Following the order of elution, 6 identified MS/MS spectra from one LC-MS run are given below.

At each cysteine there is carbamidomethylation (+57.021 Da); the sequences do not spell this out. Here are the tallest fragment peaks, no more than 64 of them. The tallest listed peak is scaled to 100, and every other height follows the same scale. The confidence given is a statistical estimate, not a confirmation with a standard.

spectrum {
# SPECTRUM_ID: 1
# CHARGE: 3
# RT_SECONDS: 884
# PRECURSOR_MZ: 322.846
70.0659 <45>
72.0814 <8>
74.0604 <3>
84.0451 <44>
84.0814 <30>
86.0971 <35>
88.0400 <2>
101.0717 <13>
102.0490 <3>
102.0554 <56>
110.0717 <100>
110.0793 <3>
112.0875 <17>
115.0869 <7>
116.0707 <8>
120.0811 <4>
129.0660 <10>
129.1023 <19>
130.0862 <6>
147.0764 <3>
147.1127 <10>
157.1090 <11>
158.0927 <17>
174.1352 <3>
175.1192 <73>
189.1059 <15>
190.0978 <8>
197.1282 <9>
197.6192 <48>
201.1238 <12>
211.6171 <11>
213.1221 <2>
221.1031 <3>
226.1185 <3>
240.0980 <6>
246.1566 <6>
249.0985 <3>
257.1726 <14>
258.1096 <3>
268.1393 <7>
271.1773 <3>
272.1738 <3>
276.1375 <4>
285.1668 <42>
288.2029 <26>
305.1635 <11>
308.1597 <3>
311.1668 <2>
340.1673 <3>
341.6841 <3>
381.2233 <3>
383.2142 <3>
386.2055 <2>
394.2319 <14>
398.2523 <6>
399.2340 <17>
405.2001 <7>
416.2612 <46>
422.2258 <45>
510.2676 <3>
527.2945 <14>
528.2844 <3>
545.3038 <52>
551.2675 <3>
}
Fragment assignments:
175.1192 → y1 +R
288.2029 → y2 +L
416.2612 → y3 +Q
545.3038 → y4 +E
341.6841 → y5 2+ +H
285.1668 → b2 +RQ
422.2258 → b3 +H
211.6171 → b3 2+
551.2675 → b4 +E
276.1375 → b4 2+
340.1673 → b5 2+ +Q
157.1090 → y1-H2O
158.0927 → y1-NH3
271.1773 → y2-NH3
398.2523 → y3-H2O
399.2340 → y3-NH3
527.2945 → y4-H2O
268.1393 → b2-NH3
405.2001 → b3-NH3
257.1726 → a2
394.2319 → a3
240.0980 → int(EQ-H2O)
258.1096 → int(EQ)
84.0451 → E-H2O immonium
86.0971 → L/I immonium
101.0717 → Q immonium
102.0554 → E immonium
110.0717 → H immonium
112.0875 → R-NH3 immonium
Matches:
- RQHEQLR (firm)
Mods: none
Calculated monoisotopic mass: 965.5155 Da
Neutral mass: 965.516 Da

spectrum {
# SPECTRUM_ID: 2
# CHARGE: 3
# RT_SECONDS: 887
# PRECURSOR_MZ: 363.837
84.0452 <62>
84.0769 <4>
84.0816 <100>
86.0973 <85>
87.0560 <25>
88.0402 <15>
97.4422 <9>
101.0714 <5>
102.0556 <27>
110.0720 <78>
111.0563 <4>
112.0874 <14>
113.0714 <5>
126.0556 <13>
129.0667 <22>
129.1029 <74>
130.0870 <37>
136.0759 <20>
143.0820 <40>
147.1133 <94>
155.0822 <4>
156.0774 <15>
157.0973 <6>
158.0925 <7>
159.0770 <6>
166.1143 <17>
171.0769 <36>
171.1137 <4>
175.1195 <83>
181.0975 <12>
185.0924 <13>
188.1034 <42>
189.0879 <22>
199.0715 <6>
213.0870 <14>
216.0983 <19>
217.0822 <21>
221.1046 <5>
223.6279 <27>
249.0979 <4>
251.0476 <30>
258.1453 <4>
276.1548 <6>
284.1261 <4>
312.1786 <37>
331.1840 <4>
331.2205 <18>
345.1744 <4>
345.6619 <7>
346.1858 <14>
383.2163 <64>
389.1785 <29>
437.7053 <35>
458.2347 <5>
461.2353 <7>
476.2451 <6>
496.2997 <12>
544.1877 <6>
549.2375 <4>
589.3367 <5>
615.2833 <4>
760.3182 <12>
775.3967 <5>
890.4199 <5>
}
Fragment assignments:
175.1195 → y1 +R
331.2205 → y2 +R
166.1143 → y2 2+
223.6279 → y3 2+ +D
345.6619 → y5 2+ +ED
389.1785 → y6 2+ +S
437.7053 → y7 2+ +P
216.0983 → b2 +NT
158.0925 → y1-NH3
760.3182 → y6-NH3
199.0715 → b2-NH3
87.0560 → a1
188.1034 → a2
544.1877 → int(PSEDD)
84.0452 → E-H2O immonium
88.0402 → D immonium
102.0556 → E immonium
112.0874 → R-NH3 immonium
Matches:
- NTPSEDDRR (firm)
Mods: none
Calculated monoisotopic mass: 1088.4847 Da
Neutral mass: 1088.489 Da

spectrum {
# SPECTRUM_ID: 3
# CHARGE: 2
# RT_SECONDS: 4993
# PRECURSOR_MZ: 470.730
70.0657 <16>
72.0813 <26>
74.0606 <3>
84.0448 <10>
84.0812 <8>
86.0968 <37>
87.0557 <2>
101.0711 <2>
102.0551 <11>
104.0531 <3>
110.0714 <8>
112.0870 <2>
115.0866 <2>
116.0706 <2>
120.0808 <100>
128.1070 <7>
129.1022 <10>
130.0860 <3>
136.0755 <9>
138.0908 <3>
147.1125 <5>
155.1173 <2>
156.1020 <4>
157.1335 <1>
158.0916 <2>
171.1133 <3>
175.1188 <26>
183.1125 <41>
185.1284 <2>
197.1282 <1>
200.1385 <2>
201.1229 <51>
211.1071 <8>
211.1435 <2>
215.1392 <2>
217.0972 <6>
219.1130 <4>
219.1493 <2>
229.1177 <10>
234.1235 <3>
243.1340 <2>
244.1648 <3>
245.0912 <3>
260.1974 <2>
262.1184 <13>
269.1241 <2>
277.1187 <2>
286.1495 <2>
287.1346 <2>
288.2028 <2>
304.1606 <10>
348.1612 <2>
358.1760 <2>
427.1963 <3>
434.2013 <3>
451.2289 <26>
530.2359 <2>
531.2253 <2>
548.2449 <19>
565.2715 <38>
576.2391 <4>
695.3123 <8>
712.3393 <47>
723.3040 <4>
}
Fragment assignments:
175.1188 → y1 +R
304.1606 → y2 +E
451.2289 → y3 +F
565.2715 → y4 +N
712.3393 → y5 +F
229.1177 → b2 +EV
158.0916 → y1-NH3
286.1495 → y2-H2O
287.1346 → y2-NH3
434.2013 → y3-NH3
548.2449 → y4-NH3
695.3123 → y5-NH3
348.1612 → y5-NH3 2+
211.1071 → b2-H2O
358.1760 → b3-H2O
102.0551 → a1
201.1229 → a2
234.1235 → int(FN-CO)
262.1184 → int(FN)
277.1187 → int(FE)
72.0813 → V immonium
84.0448 → E-H2O immonium
87.0557 → N immonium
112.0870 → R-NH3 immonium
120.0808 → F immonium
Matches:
- EVFNFER (firm)
Mods: none
Calculated monoisotopic mass: 939.4450 Da
Neutral mass: 939.445 Da

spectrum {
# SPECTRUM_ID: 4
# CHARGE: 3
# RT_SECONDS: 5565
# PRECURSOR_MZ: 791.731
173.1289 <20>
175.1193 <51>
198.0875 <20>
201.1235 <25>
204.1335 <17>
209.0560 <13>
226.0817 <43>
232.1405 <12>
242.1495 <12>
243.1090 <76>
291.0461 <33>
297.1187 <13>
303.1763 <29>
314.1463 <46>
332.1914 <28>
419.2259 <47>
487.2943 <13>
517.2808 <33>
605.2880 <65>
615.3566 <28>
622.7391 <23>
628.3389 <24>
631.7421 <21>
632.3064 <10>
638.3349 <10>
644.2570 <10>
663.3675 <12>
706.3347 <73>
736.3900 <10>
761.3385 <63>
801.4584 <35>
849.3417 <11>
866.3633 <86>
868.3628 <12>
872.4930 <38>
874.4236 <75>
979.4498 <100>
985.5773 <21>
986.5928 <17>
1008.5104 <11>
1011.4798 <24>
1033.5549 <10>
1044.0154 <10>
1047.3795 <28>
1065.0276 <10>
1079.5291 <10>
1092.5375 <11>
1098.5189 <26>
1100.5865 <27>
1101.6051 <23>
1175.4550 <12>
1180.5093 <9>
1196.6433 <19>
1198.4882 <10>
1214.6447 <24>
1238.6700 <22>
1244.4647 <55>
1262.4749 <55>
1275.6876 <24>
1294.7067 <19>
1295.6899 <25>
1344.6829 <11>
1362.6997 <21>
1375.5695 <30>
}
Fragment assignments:
175.1193 → y1 +R
303.1763 → y3 +GA
632.3064 → y6 +AEE
761.3385 → y7 +E
874.4236 → y8 +L
1011.4798 → y9 +H
1098.5189 → y10 +S
663.3675 → b5
332.1914 → b5 2+
1033.5549 → b8 +IQE
517.2808 → b8 2+
1275.6876 → b10 +LE
638.3349 → b10 2+
1362.6997 → b11 +S
605.2880 → y11-H2O 2+
1344.6829 → b11-H2O
Matches:
- RLQQHIQELESHLEAEEGAR (good)
Mods: none
Calculated monoisotopic mass: 2372.1833 Da
Neutral mass: 2372.171 Da

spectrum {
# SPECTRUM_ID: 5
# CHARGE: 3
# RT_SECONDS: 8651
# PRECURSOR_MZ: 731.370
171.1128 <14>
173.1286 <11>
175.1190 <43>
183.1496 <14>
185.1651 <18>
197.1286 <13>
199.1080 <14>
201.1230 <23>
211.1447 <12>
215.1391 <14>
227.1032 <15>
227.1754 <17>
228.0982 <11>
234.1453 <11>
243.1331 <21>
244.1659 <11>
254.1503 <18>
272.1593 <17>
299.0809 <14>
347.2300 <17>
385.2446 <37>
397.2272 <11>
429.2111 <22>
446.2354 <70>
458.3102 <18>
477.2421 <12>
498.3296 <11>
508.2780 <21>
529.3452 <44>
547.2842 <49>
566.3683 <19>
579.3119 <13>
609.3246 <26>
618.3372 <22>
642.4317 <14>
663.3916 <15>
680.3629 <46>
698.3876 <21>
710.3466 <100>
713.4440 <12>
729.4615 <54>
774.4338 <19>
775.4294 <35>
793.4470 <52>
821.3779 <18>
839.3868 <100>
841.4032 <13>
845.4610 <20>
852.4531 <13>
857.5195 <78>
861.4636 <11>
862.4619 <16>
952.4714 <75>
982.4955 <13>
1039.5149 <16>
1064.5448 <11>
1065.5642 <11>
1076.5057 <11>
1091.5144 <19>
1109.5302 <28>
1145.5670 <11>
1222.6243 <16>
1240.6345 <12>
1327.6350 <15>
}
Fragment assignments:
175.1190 → y1 +R
446.2354 → y4 +PSS
547.2842 → y5 +T
710.3466 → y6 +Y
839.3868 → y7 +E
952.4714 → y8 +L
1065.5642 → y9 +L
199.1080 → b2 +TP
609.3246 → b6
680.3629 → b7 +A
793.4470 → b8 +L
1240.6345 → b12
429.2111 → y4-NH3
821.3779 → y7-H2O
775.4294 → b8-H2O
1109.5302 → b11-H2O
1222.6243 → b12-H2O
171.1128 → a2
173.1286 → int(SL-CO)
201.1230 → int(SL)
215.1391 → int(LE-CO)
227.1032 → int(PE)
227.1754 → int(LL)
243.1331 → int(LE)
508.2780 → int(PPEAI)
579.3119 → int(PPEAIA)
Matches:
- TPPEAIALCSSLLEYTPSSR (firm)
Mods: only the fixed ones
Calculated monoisotopic mass: 2191.0831 Da
Neutral mass: 2191.088 Da

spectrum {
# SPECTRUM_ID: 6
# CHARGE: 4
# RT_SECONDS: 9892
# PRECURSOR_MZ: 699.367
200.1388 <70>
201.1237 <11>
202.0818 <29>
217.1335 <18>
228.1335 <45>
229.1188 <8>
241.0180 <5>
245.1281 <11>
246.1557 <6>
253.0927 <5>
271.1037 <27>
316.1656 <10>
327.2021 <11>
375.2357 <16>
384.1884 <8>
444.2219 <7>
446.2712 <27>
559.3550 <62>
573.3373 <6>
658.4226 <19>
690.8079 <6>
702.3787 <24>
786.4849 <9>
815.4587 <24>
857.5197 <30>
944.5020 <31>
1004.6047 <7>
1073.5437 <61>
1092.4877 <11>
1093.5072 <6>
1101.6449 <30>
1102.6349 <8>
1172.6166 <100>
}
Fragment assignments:
375.2357 → y3 +SLR
446.2712 → y4 +A
559.3550 → y5 +L
658.4226 → y6 +V
786.4849 → y7 +Q
857.5197 → y8 +A
1004.6047 → y9 +F
1101.6449 → y10 +P
202.0818 → b2 +NS
690.8079 → b13 2+
271.1037 → b3-H2O
384.1884 → b4-H2O
316.1656 → int(PFA)
444.2219 → int(PFAQ)
Matches:
- NSSLPSEQHGDDLIVTPFAQVLASLR (good)
Mods: none
Calculated monoisotopic mass: 2793.4297 Da
Neutral mass: 2793.439 Da

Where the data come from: The sample was prepared from Mus musculus. The sample: material: whole brain lysate immunoprecipitate; treatment: anti-Gαo IP, GTPγS; dose: 100 µM nucleotide; extract: gel plug in-gel tryptic digest. Protease: trypsin. Mass spectrometer: Q Exactive Plus.